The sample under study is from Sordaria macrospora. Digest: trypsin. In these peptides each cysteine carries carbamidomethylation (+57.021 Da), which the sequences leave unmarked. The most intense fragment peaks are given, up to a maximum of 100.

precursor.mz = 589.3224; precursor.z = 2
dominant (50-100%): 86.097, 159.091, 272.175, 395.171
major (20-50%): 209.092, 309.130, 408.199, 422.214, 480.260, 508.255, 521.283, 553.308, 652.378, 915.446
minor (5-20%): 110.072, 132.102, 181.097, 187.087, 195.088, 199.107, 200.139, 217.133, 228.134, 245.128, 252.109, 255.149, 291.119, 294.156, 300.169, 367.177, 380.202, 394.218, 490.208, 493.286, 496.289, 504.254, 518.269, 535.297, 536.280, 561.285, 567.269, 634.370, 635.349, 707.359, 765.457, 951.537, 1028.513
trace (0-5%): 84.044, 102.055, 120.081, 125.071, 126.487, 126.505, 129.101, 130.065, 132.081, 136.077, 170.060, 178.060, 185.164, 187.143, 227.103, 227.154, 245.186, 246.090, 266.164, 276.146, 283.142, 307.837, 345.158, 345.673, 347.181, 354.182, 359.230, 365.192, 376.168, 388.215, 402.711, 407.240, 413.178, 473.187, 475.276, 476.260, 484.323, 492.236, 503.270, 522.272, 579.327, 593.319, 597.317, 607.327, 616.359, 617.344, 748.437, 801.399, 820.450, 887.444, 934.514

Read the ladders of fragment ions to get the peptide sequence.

For the precursor at m/z 589.3224 in charge state 2+, the neutral mass is 1176.630 Da.

From the C-terminus, the y series, with water plus one proton (19.018) as its origin:
y1 132.102: +113.084 = L/I
y2 245.186: +113.084 = L/I
y3 359.230: +114.044 = N
y4 496.289: +137.059 = H
y5 553.308: +57.019 = G
y6 652.378: +99.070 = V
y7 765.457: +113.079 = L/I
y8 951.537: +186.080 = W
Gap from the last y ion to MH+: 226.10 = possibly E + P

From a start of one proton (1.007), the b ions read from the N-terminal end:
b2 227.103: +226.096 = possibly E + P
b3 413.178: +186.075 = W

Combined: [gap 226.096]WLVGHNLL. These steps give only the mass of each gap. Leu and Ile weigh the same, so both are written L.

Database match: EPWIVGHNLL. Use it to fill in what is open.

EP accounts for the 226.096 gap (calc. 226.095).
The whole peptide comes to 1176.629 Da, against 1176.630 measured.

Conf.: 99%
Identified fragments: 395.171 -> b3-18, 159.091 -> imm. W, 272.175 -> internal-WI-28, 86.097 -> imm. L/I, 652.378 -> y6, 309.130 -> internal-GHN, 553.308 -> y5, 408.199 -> internal-VGHN, 508.255 -> b4-18, 915.446 -> b8-18, 209.092 -> b2-18, 422.214 -> internal-GHNL, 195.088 -> internal-GH, 765.457 -> y7, 496.289 -> y4, 635.349 -> y6-17, 294.156 -> internal-VGH, 951.537 -> y8, 199.107 -> a2, 252.109 -> internal-HN, 300.169 -> internal-WI, 228.134 -> internal-NL, 132.102 -> y1, 536.280 -> y5-17, 200.139 -> internal-NL-28, 110.072 -> imm. H, 1028.513 -> b9-18, 413.178 -> b3, 227.103 -> b2, 607.327 -> b5-18, 934.514 -> y8-17, 748.437 -> y7-17, 801.399 -> b7-18, 245.186 -> y2, 407.240 -> internal-IVGH, 365.192 -> internal-HNL, 359.230 -> y3, 84.044 -> imm. E-18, 102.055 -> a1